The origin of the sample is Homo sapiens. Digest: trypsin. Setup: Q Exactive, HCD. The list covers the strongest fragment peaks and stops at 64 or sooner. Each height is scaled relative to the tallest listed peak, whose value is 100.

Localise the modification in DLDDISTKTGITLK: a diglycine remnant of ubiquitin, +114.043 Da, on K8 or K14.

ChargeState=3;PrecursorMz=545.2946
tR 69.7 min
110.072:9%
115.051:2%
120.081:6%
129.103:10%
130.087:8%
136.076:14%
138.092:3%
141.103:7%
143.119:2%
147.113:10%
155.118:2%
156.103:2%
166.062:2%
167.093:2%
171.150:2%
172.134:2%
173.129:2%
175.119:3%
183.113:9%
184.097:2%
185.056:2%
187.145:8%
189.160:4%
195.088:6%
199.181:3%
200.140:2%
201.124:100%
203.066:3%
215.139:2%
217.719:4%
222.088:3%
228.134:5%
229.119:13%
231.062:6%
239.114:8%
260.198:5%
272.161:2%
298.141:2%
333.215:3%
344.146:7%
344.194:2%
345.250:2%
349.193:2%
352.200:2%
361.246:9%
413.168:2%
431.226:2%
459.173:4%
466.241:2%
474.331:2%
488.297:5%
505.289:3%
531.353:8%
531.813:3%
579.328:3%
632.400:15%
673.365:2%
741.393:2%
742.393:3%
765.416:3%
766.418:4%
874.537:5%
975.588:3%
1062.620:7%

The peptide is DLDDISTK(gg)TGITLK; the site is K8. Fits K8, not K14: y1 at 147.113, y3 at 361.246 and y6 at 632.400.

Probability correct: 99%
Marked peaks: y1-H2O = 129.103; y1-NH3 = 130.087; y1 = 147.113; int(IT-CO) = 187.145; a2 = 201.124; int(DD-CO) = 203.066; int(IT) = 215.139; b2 = 229.119; int(DD) = 231.062; y2 = 260.198; int(TGI) = 272.161; b3 = 344.146; int(TK(gg)) = 344.194; y3 = 361.246; int(STK(gg)) = 431.226; b4 = 459.173; y4 = 474.331; y8 2+ = 488.297; y5 = 531.353; y9 2+ = 531.813; y6 = 632.400; y7 = 874.537; y8 = 975.588; y9 = 1062.620